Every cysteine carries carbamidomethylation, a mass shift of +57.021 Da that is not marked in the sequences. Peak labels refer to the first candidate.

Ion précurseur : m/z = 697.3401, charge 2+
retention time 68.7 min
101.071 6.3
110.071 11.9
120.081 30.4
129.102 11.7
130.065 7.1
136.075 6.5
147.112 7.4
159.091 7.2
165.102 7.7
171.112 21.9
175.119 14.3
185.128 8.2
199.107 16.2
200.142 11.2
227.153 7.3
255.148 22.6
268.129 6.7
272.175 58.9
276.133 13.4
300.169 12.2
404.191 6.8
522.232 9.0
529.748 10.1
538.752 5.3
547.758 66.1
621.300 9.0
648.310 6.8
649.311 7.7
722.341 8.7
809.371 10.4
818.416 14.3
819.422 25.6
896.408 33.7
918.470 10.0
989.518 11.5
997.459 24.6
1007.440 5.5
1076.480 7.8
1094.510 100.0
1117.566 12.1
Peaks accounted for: 175.119 (y1 +R), 522.232 (y4 +SME), 621.300 (y5 +V), 722.341 (y6 +T), 809.371 (y7 +S), 896.408 (y8 +S), 997.459 (y9 +T), 1094.510 (y10 +P), 547.758 (y10^2+), 300.169 (b2 +WL), 538.752 (y10-H2O^2+), 272.175 (a2), 171.112 (internal-PT-CO), 199.107 (internal-PT), 159.091 (imm(W))
Shortlist: {"WLPTSSTVSMER": "very high, 99%"}
Calculated monoisotopic mass: 1392.6708 Da | Explained intensity: 59% | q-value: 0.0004 | Observed mass: 1392.666 Da

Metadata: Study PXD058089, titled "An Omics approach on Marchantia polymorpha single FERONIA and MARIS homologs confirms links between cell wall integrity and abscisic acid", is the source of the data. Sample organism: Marchantia polymorpha. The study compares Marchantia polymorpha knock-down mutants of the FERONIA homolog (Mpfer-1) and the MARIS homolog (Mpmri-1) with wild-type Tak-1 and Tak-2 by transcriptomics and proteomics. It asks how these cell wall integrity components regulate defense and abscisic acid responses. Conditions of this sample: run type: fraction series; material: thallus with rhizoids; pooled conditions: Tak-1, Tak-2, Mpfer-1, Mpmri-1; extract: strong cation exchange fractionation; fraction: SCX fraction 8. Digestion of the proteins employed trypsin. MS2 spectra: HCD, acquired on Q Exactive Plus.